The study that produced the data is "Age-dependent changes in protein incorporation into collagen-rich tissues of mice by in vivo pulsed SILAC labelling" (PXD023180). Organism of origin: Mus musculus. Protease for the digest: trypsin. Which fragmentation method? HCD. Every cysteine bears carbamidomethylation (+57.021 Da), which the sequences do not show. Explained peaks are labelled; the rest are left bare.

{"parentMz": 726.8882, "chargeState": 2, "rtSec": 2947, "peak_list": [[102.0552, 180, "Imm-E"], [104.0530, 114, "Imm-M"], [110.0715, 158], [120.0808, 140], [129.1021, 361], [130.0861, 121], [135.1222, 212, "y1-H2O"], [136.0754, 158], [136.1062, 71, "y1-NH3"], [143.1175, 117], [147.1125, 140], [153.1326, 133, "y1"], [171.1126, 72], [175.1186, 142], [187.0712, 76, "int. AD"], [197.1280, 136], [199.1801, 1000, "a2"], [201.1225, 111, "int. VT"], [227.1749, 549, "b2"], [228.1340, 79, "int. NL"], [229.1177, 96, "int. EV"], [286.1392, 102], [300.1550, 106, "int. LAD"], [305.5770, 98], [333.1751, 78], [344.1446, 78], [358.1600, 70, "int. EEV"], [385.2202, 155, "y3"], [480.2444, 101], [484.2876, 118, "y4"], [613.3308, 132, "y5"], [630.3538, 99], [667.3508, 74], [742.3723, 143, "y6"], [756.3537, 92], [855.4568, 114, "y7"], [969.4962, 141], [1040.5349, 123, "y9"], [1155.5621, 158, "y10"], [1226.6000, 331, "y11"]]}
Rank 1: LLADANLEEVTMK[Label:13C(6)]
How sure: 0.99
Could also be: nothing close
PTMs: a heavy SILAC label on K13
Molecular formula: C56[13C]6H107N15O22S
Theoretical neutral mass: 1451.7637 Da
Mass error: -1.3 ppm
Matched intensity: 63%
Backbone bonds with an ion: 9 of 12
From protein: Protein DEK (Dek, Q7TNV0)
Organism: Mus musculus
Residues whose order the peaks leave open: A5-N6, T11-M12